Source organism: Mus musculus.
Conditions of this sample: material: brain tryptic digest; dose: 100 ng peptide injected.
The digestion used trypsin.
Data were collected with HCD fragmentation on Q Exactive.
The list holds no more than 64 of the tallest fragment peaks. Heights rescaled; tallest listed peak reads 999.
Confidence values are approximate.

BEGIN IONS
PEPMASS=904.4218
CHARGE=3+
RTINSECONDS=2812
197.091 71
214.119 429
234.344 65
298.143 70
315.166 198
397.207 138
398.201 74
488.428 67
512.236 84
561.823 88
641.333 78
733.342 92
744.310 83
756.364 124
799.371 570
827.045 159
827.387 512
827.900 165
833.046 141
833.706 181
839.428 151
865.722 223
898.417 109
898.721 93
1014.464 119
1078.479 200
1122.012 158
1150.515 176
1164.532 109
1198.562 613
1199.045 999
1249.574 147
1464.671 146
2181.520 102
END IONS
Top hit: VNTPGSQEEDSRPSSAQ[Deamidated]LLSDDSYK (confidence 0.80)
Peak labels:
197.091 b2-NH3
214.119 b2
298.143 b3-NH3
315.166 b3
397.207 y3
512.236 y4
827.387 y7
827.900 y15(2+)
898.417 p-H2O(3+)
898.721 p-NH3(3+)
1014.464 y18(2+)
1078.479 y19(2+)
1122.012 y20(2+)
1150.515 y21(2+)
1199.045 y22(2+)
1249.574 y23(2+)